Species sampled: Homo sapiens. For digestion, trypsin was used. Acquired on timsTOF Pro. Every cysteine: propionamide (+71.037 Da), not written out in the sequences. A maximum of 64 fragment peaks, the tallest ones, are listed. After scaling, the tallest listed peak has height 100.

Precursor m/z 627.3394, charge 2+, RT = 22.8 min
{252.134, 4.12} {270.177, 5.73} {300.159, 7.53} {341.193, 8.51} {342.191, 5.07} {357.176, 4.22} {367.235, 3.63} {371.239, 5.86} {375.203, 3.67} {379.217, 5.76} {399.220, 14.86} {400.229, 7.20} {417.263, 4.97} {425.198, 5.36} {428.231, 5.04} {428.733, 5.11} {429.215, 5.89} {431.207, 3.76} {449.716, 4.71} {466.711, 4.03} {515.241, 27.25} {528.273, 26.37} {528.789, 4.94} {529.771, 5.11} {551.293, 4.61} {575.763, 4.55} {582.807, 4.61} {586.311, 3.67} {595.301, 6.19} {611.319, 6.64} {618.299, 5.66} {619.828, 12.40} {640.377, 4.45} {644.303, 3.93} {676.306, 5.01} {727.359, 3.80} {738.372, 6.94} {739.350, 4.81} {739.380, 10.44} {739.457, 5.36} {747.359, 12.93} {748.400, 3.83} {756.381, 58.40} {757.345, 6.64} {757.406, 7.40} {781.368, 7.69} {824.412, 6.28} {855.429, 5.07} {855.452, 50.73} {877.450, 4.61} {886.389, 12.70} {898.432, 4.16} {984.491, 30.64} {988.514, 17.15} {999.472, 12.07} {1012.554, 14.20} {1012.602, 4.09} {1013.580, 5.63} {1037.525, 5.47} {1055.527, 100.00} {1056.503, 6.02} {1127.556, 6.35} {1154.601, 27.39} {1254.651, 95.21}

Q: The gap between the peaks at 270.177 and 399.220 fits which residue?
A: For a gap of 129.043, the match is glutamate (E), with residue mass 129.043.

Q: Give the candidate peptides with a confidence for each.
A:
1) VVAEVQICHGK - high

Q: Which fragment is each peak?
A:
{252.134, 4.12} [n/a] {270.177, 5.73} [b3] {300.159, 7.53} [n/a] {341.193, 8.51} [y3] {342.191, 5.07} [n/a] {357.176, 4.22} [int EVQ] {367.235, 3.63} [n/a] {371.239, 5.86} [n/a] {375.203, 3.67} [n/a] {379.217, 5.76} [n/a] {399.220, 14.86} [b4] {400.229, 7.20} [n/a] {417.263, 4.97} [n/a] {425.198, 5.36} [int ICH] {428.231, 5.04} [y7^2] {428.733, 5.11} [y7^2 isotope] {429.215, 5.89} [n/a] {431.207, 3.76} [n/a] {449.716, 4.71} [n/a] {466.711, 4.03} [n/a] {515.241, 27.25} [y4] {528.273, 26.37} [y9^2] {528.789, 4.94} [n/a] {529.771, 5.11} [n/a] {551.293, 4.61} [n/a] {575.763, 4.55} [n/a] {582.807, 4.61} [n/a] {586.311, 3.67} [n/a] {595.301, 6.19} [n/a] {611.319, 6.64} [n/a] {618.299, 5.66} [n/a] {619.828, 12.40} [n/a] {640.377, 4.45} [n/a] {644.303, 3.93} [n/a] {676.306, 5.01} [n/a] {727.359, 3.80} [n/a] {738.372, 6.94} [n/a] {739.350, 4.81} [y6-17] {739.380, 10.44} [n/a] {739.457, 5.36} [n/a] {747.359, 12.93} [n/a] {748.400, 3.83} [n/a] {756.381, 58.40} [y6] {757.345, 6.64} [n/a] {757.406, 7.40} [n/a] {781.368, 7.69} [n/a] {824.412, 6.28} [n/a] {855.429, 5.07} [n/a] {855.452, 50.73} [y7] {877.450, 4.61} [n/a] {886.389, 12.70} [n/a] {898.432, 4.16} [n/a] {984.491, 30.64} [y8] {988.514, 17.15} [n/a] {999.472, 12.07} [n/a] {1012.554, 14.20} [n/a] {1012.602, 4.09} [n/a] {1013.580, 5.63} [n/a] {1037.525, 5.47} [y9-18] {1055.527, 100.00} [y9] {1056.503, 6.02} [n/a] {1127.556, 6.35} [n/a] {1154.601, 27.39} [y10] {1254.651, 95.21} [n/a]

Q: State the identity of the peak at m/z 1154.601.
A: Assignment for m/z 1154.601: y10, i.e. the last 10 residues (VAEVQICHGK), charge 1+.

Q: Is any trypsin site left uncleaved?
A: Count: 0.